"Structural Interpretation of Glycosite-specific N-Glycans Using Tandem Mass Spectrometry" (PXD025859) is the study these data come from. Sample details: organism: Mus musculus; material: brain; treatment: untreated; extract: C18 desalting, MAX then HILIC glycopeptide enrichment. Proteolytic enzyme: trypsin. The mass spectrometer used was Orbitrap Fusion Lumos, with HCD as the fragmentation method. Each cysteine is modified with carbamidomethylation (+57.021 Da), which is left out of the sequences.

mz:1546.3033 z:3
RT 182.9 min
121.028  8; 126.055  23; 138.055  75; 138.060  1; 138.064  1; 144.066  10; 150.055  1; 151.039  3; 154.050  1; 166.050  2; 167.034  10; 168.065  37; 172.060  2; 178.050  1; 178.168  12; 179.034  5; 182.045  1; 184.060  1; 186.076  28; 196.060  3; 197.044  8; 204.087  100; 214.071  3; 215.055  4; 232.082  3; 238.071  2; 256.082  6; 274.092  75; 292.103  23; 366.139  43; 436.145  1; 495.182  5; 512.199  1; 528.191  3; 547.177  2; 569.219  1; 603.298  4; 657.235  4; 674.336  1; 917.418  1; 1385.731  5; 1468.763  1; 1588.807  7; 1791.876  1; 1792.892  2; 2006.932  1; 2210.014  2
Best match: no peptide assigned
Neutral mass: 4635.888 Da